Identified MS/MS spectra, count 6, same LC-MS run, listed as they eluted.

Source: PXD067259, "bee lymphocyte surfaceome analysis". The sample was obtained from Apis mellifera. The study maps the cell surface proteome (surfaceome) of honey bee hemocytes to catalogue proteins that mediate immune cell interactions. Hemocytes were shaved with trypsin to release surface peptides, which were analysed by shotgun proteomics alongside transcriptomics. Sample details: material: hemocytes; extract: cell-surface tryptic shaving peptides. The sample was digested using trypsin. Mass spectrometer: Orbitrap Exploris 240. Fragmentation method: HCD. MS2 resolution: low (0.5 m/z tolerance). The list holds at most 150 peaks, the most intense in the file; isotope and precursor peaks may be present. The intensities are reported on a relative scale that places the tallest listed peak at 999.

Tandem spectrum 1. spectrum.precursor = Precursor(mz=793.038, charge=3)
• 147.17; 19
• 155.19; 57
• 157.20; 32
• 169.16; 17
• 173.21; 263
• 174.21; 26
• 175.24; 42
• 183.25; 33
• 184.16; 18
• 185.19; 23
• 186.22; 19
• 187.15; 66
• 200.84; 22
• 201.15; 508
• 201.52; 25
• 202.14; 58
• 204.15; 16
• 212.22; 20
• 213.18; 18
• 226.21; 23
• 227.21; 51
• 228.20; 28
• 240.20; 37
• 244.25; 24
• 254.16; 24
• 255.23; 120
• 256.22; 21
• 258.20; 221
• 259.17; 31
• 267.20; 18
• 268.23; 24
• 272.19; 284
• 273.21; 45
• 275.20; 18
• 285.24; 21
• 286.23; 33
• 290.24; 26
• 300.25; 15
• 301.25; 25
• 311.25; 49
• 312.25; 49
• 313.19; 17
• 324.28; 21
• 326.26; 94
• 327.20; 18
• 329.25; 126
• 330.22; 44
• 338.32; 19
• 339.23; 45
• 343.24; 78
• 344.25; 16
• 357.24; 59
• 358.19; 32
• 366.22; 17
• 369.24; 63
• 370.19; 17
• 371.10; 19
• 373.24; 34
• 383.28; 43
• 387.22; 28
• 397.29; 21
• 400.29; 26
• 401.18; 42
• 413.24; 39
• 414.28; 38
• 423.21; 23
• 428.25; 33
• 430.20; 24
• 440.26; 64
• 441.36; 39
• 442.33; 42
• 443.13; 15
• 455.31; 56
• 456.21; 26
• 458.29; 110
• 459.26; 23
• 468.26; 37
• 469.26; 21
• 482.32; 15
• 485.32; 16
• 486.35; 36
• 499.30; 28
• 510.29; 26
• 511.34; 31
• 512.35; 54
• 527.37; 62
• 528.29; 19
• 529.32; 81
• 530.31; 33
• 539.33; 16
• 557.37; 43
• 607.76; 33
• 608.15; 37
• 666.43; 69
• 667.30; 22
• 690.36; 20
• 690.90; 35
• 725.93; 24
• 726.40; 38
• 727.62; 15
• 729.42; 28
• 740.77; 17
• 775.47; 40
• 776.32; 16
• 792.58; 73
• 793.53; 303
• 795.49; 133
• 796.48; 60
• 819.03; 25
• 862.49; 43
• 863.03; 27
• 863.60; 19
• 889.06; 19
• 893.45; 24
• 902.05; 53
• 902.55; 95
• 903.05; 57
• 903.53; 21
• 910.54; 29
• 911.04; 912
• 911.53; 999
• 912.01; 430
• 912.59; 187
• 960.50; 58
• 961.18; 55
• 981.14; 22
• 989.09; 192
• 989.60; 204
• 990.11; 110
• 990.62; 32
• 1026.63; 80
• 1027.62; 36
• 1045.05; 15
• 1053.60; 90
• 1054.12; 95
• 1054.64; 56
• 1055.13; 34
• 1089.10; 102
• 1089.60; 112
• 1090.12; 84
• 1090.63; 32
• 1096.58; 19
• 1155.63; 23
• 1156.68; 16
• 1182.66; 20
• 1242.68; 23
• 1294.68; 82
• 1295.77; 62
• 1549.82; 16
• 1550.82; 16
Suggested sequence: AEAEGVPSGERPTGEDESHVAPR
Confidence: 0.98
Lower-ranked matches: n/a
Modified residues: none | Elemental formula: C97H153N31O39 | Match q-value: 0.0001 | Precursor neutral mass: 2376.092 Da | Order not shown by the fragments: A1-E2, A3-E4, G9-R11, P12-E15, S18-H19, A21-P22
Explained peaks:
157.20,y1-H2O
173.21,a2
175.24,y1
201.15,b2
244.25,a3
255.23,y2-NH3
272.19,y2 or b3
326.26,y3-NH3
343.24,y3
401.18,b4
440.26,b5-H2O
442.33,y4
443.13,y4 M+1
458.29,b5
459.26,b5 M+1
529.32,a6
557.37,b6
666.43,y6
667.30,y6 M+1
795.49,y7
796.48,y7 M+1
819.03,y15++
862.49,y16++
893.45,y8-NH3
910.54,y8
911.04,y17++
989.09,y19++
1053.60,y20++ or b21++
1089.10,y21++
1294.68,y12
1295.77,y12 M+1

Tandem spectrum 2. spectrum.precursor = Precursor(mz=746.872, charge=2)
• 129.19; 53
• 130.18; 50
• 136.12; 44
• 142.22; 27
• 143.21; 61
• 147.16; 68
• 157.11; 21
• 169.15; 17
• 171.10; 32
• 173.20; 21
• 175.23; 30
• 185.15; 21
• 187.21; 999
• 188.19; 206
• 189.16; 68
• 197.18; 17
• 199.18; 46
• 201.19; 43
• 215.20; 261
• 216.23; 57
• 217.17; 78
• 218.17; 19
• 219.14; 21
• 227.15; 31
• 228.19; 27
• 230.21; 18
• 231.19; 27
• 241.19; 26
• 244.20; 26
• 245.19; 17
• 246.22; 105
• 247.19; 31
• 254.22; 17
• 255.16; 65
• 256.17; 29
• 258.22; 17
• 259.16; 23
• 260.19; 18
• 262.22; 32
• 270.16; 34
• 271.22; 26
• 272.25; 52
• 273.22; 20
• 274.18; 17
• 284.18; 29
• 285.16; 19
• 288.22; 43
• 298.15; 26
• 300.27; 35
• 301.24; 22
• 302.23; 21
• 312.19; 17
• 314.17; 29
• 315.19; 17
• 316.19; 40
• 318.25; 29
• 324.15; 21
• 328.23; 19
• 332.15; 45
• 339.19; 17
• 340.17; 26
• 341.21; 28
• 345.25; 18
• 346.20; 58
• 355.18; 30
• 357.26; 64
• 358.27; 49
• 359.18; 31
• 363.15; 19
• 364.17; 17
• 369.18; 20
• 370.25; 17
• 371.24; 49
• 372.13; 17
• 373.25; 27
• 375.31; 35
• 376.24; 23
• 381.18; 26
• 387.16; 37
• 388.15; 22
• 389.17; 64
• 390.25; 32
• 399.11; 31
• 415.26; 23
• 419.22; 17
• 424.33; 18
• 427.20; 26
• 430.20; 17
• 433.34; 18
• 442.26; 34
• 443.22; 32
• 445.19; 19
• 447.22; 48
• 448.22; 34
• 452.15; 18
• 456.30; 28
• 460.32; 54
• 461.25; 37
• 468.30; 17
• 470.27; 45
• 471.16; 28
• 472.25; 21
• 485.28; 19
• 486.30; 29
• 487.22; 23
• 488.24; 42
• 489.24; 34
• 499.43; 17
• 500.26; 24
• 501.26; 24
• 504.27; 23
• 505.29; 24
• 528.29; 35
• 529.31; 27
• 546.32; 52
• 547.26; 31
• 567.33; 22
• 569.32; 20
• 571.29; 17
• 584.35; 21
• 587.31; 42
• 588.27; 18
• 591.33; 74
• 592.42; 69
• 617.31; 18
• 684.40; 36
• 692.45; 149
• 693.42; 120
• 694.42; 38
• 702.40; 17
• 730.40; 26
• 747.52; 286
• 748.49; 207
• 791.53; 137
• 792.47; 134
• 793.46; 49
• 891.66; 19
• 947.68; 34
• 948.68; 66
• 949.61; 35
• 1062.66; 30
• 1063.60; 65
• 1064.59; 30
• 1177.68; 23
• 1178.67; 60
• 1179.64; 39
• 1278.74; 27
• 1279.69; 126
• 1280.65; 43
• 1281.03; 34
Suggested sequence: TLTDDGVVTSEEVK
Confidence: 0.99
Lower-ranked matches: n/a
Modified residues: none | Elemental formula: C62H105N15O27 | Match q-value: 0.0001 | Precursor neutral mass: 1491.729 Da | Order not shown by the fragments: T1-L2, G6-V7
Explained peaks:
129.19,y1-H2O
147.16,y1
187.21,a2
215.20,b2
246.22,y2
288.22,a3
298.15,b3-H2O
316.19,b3
357.26,y3-H2O
375.31,y3
486.30,y4-H2O
504.27,y4
528.29,b5-H2O
546.32,b5
591.33,y5
684.40,b7-H2O
692.45,y6
702.40,b7
791.53,y7
1062.66,y10
1177.68,y11
1278.74,y12

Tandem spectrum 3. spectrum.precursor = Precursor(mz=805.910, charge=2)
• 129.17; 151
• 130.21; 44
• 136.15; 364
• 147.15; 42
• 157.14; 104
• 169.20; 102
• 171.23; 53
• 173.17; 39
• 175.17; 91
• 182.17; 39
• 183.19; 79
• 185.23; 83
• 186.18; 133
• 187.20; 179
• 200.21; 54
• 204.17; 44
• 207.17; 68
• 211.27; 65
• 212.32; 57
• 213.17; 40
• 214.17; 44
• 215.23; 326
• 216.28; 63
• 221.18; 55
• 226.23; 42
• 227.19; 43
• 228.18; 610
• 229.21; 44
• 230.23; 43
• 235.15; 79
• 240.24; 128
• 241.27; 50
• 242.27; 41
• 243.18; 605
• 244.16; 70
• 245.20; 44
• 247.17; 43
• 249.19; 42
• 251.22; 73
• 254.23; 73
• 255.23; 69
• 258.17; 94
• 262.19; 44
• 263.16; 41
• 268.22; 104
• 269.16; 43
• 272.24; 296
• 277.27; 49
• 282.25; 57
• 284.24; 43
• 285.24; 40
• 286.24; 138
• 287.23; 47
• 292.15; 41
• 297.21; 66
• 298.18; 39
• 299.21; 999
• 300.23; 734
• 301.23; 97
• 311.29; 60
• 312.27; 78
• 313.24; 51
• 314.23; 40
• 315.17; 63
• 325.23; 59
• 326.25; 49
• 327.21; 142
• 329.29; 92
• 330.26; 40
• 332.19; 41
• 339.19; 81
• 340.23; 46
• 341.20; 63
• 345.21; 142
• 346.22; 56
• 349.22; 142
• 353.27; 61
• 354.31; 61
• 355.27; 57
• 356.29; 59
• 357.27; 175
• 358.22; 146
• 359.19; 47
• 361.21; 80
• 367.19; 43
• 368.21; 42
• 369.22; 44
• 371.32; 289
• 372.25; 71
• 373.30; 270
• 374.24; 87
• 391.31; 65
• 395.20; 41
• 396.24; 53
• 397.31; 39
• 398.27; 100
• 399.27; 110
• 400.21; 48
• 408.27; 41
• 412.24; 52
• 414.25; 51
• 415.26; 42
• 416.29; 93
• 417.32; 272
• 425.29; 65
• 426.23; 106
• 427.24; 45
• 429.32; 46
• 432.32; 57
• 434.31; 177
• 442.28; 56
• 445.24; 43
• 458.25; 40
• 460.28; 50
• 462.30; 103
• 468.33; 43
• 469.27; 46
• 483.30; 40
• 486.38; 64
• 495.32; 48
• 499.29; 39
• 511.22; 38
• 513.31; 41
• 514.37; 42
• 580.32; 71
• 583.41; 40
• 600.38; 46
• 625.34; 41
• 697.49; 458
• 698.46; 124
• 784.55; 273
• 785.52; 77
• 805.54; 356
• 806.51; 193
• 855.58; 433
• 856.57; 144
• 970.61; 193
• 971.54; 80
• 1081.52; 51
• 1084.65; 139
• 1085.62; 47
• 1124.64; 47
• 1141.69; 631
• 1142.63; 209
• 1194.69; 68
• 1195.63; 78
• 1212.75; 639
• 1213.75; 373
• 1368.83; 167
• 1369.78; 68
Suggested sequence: IEGVAGNDASPNLTPR
Confidence: 0.99
Lower-ranked matches: n/a
Modified residues: none | Elemental formula: C67H111N21O25 | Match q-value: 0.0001 | Precursor neutral mass: 1609.805 Da | Order not shown by the fragments: I1-E2, G3-V4, T14-P15
Explained peaks:
157.14,y1-H2O
175.17,y1
215.23,a2
243.18,b2
254.23,y2-H2O
272.24,y2 or a3
282.25,b3-H2O
356.29,y3-NH3
371.32,a4
373.30,y3
374.24,y3 M+1
399.27,b4
486.38,y4
583.41,y5-NH3
600.38,y5
697.49,y6
698.46,y6 M+1
784.55,y7
785.52,y7 M+1
855.58,y8
856.57,y8 M+1
970.61,y9
971.54,y9 M+1
1084.65,y10
1085.62,y10 M+1
1124.64,y11-NH3
1141.69,y11
1142.63,y11 M+1
1194.69,y12-H2O
1195.63,y12-NH3
1212.75,y12
1213.75,y12 M+1
1368.83,y14
1369.78,y14 M+1

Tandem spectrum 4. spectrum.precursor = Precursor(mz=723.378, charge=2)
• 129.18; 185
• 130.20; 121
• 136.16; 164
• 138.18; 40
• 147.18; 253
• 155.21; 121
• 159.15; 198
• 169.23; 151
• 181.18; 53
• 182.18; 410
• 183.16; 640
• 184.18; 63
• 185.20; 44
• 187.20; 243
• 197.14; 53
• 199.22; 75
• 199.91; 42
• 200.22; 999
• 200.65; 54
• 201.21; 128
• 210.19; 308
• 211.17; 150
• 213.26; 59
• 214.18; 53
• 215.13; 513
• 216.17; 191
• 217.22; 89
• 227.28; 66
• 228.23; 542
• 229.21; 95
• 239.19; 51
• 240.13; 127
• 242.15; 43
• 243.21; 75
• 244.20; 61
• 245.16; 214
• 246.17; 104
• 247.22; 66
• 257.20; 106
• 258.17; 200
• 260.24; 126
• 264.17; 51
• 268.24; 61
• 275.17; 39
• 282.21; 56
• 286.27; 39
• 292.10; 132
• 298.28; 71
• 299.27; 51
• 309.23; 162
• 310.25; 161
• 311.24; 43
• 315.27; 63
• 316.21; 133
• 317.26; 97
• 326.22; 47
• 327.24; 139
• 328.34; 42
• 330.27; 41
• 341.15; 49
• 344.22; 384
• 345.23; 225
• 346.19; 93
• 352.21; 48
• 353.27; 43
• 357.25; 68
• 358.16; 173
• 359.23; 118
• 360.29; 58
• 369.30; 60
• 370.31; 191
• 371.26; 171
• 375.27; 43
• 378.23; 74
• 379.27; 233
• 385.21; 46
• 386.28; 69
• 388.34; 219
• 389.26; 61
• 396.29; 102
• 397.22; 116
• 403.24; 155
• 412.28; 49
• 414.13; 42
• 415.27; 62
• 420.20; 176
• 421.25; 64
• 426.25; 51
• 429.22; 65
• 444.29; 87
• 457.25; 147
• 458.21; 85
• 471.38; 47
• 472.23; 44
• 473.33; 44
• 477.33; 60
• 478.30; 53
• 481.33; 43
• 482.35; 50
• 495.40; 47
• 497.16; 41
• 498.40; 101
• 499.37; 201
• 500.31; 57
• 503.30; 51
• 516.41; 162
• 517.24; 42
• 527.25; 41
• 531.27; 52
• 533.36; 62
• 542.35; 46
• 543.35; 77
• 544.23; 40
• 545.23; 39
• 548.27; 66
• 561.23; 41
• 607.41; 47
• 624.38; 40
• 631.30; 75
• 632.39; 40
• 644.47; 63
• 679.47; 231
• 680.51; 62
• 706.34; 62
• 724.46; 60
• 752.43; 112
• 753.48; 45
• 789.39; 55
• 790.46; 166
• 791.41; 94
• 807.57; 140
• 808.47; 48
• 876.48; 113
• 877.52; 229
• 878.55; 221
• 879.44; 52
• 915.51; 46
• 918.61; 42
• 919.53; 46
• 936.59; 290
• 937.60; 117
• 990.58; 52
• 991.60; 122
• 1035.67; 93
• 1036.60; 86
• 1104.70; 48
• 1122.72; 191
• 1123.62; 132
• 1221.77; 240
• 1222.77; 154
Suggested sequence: VDELISSAQDAAVK
Confidence: 0.85
Lower-ranked matches: n/a
Modified residues: none | Elemental formula: C61H104N16O24 | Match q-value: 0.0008 | Precursor neutral mass: 1444.741 Da | Order not shown by the fragments: V1-D2, S7-A8, A11-V13
Explained peaks:
129.18,y1-H2O
147.18,y1
187.20,a2
197.14,b2-H2O
215.13,b2
228.23,y2-H2O
316.21,a3
326.22,b3-H2O
344.22,b3
370.31,y4-H2O
388.34,y4
389.26,y4 M+1
429.22,a4
457.25,b4
503.30,y5
542.35,a5
631.30,y6
632.39,y6 M+1
789.39,y8
876.48,y9

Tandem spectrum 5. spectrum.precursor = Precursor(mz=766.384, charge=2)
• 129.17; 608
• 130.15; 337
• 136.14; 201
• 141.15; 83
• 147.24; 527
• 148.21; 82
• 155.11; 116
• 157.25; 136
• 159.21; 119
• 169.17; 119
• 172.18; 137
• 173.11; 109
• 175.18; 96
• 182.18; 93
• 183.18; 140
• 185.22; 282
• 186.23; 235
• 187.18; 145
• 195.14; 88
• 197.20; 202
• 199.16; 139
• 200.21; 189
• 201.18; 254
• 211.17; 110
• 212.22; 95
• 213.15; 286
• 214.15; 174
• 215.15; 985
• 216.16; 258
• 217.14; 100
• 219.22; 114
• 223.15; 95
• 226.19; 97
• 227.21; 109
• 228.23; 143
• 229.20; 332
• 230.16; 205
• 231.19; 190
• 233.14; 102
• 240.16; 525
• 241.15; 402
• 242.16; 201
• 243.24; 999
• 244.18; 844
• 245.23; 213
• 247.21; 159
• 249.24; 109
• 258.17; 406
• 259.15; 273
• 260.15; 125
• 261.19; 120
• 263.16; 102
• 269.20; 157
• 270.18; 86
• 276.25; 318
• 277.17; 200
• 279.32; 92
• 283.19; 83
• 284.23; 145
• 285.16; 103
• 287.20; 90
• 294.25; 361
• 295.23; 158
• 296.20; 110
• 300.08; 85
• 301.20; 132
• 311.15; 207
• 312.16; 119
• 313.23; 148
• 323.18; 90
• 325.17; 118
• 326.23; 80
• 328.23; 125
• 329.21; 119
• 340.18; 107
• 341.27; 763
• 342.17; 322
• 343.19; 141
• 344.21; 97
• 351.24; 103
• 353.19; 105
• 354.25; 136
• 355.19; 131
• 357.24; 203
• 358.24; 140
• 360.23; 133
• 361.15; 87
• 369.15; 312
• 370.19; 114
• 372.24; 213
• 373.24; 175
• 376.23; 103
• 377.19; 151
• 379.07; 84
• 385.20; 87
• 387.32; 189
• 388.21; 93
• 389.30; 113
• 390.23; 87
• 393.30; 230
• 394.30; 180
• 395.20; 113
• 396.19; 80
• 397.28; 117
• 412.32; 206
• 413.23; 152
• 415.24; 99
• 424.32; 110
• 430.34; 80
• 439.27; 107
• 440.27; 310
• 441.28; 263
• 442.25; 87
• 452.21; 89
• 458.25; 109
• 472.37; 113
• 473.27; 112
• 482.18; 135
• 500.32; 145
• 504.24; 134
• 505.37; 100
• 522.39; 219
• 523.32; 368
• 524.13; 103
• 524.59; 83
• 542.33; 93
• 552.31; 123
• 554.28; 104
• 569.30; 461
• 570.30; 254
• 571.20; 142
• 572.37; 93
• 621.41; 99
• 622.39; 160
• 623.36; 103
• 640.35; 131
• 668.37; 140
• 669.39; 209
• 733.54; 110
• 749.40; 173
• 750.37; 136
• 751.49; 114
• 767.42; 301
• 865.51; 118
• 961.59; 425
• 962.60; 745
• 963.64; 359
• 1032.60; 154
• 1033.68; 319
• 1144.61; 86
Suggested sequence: LEEQAPDQVEVFK
Confidence: 0.99
Lower-ranked matches: n/a
Modified residues: none | Elemental formula: C68H106N16O24 | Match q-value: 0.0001 | Precursor neutral mass: 1530.753 Da | Order not shown by the fragments: L1-E2
Explained peaks:
129.17,y1-H2O
147.24,y1
215.15,a2
243.24,b2
276.25,y2-H2O
294.25,y2
354.25,b3-H2O
372.24,b3
393.30,y3
500.32,b4
522.39,y4
554.28,b5-NH3
621.41,y5
668.37,b6
749.40,y6
961.59,y8
1032.60,y9

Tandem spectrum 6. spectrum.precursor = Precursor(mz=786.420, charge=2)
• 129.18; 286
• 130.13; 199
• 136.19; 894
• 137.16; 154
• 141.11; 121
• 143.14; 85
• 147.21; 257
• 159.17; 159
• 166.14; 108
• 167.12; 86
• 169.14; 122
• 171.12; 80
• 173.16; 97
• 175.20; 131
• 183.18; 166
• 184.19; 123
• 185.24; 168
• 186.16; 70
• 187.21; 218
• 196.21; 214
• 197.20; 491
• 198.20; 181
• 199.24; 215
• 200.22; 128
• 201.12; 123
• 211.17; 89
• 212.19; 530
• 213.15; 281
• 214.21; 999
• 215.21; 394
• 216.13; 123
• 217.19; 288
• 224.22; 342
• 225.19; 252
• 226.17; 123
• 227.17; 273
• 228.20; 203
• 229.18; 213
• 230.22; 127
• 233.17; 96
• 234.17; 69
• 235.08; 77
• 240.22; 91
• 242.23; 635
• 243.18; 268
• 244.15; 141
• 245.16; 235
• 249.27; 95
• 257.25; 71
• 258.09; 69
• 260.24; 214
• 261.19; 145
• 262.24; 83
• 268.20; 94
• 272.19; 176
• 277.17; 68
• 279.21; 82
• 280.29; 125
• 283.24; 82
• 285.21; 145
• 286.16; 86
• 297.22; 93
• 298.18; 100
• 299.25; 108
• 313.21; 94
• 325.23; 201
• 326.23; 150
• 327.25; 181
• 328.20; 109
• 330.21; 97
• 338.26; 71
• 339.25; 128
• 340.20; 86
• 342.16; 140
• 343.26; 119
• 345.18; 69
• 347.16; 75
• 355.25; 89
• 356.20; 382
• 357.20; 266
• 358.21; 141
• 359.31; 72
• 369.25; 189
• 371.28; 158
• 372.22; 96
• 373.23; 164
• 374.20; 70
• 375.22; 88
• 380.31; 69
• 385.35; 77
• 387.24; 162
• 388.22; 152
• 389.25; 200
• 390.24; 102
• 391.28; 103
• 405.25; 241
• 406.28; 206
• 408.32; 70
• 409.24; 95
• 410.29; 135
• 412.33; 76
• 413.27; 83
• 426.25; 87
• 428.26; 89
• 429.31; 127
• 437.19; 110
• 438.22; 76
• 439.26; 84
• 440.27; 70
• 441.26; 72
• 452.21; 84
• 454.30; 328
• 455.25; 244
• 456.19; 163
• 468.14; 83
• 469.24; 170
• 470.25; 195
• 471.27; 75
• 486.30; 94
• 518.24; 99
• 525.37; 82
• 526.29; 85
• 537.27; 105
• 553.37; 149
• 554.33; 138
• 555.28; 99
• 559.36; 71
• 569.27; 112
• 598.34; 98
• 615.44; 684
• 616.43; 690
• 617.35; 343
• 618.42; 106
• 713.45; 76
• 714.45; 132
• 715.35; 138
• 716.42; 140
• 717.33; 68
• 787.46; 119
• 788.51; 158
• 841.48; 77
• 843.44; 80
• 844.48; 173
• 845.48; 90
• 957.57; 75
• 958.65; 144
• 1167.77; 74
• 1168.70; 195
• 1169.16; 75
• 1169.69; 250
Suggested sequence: QLYPNLEVPEELK
Confidence: 0.99
Lower-ranked matches: n/a
Modified residues: none | Elemental formula: C72H114N16O23 | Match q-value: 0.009 | Precursor neutral mass: 1570.825 Da | Order not shown by the fragments: Q1-L2, P4-N5, P9-E10
Explained peaks:
129.18,y1-H2O
136.19,imm Y
147.21,y1
214.21,a2
224.22,b2-H2O
242.23,b2
260.24,y2
371.28,y3-H2O
387.24,b3-H2O
389.25,y3
405.25,b3
598.34,b5-H2O or y5-NH3
615.44,y5
616.43,b5
617.35,b5 M+1
714.45,y6
841.48,b7-NH3
843.44,y7
957.57,b8
1167.77,y10